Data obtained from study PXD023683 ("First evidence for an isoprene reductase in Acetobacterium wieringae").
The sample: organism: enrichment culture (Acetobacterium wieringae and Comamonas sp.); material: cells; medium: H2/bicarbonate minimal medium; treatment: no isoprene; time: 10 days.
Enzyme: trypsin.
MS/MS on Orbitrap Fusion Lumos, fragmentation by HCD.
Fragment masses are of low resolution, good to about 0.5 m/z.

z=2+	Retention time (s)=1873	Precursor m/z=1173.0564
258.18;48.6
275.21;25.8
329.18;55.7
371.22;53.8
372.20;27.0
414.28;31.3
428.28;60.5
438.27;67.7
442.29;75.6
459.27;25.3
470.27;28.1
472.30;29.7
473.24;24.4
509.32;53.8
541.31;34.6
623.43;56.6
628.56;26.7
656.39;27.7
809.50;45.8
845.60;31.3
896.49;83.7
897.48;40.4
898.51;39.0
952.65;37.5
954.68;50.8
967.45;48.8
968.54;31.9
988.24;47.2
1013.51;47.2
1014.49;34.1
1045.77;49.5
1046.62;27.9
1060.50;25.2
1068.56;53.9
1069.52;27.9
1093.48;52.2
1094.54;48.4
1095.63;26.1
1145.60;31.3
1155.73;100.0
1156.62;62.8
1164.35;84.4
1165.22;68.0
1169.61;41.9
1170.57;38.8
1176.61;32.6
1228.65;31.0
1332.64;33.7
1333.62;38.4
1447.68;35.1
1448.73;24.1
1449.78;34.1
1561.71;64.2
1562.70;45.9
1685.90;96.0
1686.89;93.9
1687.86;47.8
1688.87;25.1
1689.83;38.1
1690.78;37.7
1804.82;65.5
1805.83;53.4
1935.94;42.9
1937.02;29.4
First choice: AAIDAVDKNDYTTASWNAYQK 0.99
Modifications: none | Calculated mass: 2344.0972 Da | Precursor mass error: +0.5 ppm | Matched intensity: 58% | Backbone bonds with an ion: 17 of 20 | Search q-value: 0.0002
Matched peaks:
mz,ion
275.21,y2
371.22,b4
414.28,a5
438.27,y3
442.29,b5
509.32,y4
541.31,b6
623.43,y5
656.39,b7
809.50,y6
845.60,y14²⁺
896.49,y7
897.48,y7 M+1
952.65,y16²⁺
954.68,b18²⁺
967.45,y8
968.54,y8 M+1
988.24,y17²⁺
1013.51,b10
1014.49,b10 M+1
1045.77,y18²⁺
1068.56,y9
1069.52,y9 M+1
1164.35,precursor-H2O²⁺
1169.61,y10
1170.57,y10 M+1
1176.61,b11
1332.64,y11
1447.68,y12
1448.73,y12 M+1
1449.78,b14
1561.71,y13
1562.70,y13 M+1
1689.83,y14
1690.78,y14 M+1
1804.82,y15
1805.83,y15 M+1